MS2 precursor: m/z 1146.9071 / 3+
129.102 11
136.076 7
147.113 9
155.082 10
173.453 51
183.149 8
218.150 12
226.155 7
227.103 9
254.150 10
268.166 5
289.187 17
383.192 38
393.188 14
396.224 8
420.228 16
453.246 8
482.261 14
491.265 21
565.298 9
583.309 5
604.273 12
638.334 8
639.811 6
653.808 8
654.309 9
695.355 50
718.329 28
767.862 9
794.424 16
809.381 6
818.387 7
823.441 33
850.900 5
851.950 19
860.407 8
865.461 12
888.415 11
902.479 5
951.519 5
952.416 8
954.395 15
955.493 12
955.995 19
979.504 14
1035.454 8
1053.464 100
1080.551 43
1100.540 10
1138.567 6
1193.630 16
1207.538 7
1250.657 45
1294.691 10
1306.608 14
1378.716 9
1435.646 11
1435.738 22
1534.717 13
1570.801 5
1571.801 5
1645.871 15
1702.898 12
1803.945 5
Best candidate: TPGHPEYGDVPGVEVTTGPLGQGITNAVGFAMAAK (confident, 99%)
Error: +2.0 ppm | Cleavages seen: 25 of 34 | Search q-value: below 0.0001 | Source protein: Transketolase (SMUL_2669, A0AA86AN61) | Organism: Sulfurospirillum multivorans | Observed mass: 3437.699 Da
Assignments: y(1) (147.113); y(2) (218.150); y(3) (289.187); y(4) (420.228); y(5) (491.265); y(6) (638.334); y(7) (695.355); y(8) (794.424); y(9) (865.461); y(10) (979.504); y(11) (1080.551); y(12) (1193.630); y(13) (1250.657); y(14) (1378.716); y(15) (1435.738); y(17) (1645.871); y(17)++ (823.441); y(18) (1702.898); y(18)++ (851.950); y(19) (1803.945); y(19)++ (902.479); b(4) (393.188); b(9) (954.395); b(10) (1053.464); b(12) (1207.538); b(12)++ (604.273); b(13) (1306.608); b(13)++ (653.808); b(14) (1435.646); b(14)++ (718.329); b(15) (1534.717); b(15)++ (767.862); b(16)++ (818.387); y(1)-H2O (129.102); b(10)-H2O (1035.454); b(16)-H2O++ (809.381); b(18)-H2O++ (888.415); internal PG (155.082); internal PE (227.103); internal VPG (254.150); internal GPL (268.166); internal PGVE (383.192); internal PLGQ (396.224); internal PLGQG (453.246); internal PGVEV (482.261); internal PGVEVT (583.309); immonium Y (136.076); b(13)++ M+1 (654.309)

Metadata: Species listed for the study: Sulfurospirillum multivorans and Sulfurospirillum cavolei NBRC 109482. Proteomics of Sulfurospirillum multivorans and Sulfurospirillum cavolei to study fermentative hydrogen production. Cells were grown on pyruvate alone (fermentation) or pyruvate with fumarate as electron acceptor (respiration), and their proteomes were compared to identify the hydrogenase and enzymes involved in fermentation. Experimental condition: material: cells; extract: crude extract, short SDS gel cleanup. Digestion of the proteins employed trypsin. Acquisition: HCD on Orbitrap Fusion.